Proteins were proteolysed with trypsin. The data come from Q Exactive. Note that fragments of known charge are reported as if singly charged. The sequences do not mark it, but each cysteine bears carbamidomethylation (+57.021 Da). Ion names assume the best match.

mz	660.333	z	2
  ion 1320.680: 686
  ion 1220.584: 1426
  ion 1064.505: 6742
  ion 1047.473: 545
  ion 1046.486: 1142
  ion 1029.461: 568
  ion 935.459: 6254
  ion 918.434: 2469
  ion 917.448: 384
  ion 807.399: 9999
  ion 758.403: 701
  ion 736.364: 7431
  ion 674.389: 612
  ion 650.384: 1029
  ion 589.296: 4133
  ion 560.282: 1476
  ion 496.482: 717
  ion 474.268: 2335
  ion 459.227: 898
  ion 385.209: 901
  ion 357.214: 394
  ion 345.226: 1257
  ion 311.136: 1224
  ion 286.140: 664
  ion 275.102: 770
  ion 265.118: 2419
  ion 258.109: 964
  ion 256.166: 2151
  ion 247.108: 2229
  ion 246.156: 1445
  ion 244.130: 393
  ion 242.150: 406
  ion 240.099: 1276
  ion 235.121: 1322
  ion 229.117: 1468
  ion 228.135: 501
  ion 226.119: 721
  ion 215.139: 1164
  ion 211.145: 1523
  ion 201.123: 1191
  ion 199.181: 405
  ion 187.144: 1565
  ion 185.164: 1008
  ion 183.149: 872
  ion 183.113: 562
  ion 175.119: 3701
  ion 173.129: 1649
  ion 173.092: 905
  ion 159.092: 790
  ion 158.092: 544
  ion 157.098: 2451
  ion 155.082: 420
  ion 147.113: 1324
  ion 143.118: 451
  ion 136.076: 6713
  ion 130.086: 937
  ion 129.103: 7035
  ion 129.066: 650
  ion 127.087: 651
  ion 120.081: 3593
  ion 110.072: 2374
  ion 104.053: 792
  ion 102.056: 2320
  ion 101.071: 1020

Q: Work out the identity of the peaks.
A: 175.119 (y1), 246.156 (y2), 345.226 (y3), 474.268 (y4), 589.296 (y5), 736.364 (y6), 807.399 (y7), 935.459 (y8), 1064.505 (y9), 1220.584 (y11), 157.098 (b2), 256.166 (b3), 385.209 (b4), 158.092 (y1-NH3), 917.448 (y8-H2O), 918.434 (y8-NH3), 459.227 (y8-H2O²⁺), 1046.486 (y9-H2O), 1047.473 (y9-NH3), 129.103 (a2), 357.214 (a4), 201.123 (internal VE-CO), 229.117 (internal VE), 240.099 (internal EQ-H2O), 258.109 (internal EQ), 286.140 (internal GVE), 101.071 (imm. Q), 102.056 (imm. E), 120.081 (imm. F)

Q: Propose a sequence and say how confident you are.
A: VGVEQAFDEVAR
Certainty: near certain
Could also be: none found

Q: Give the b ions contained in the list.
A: b2, b3 and b4.

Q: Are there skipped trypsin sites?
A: Count: 0.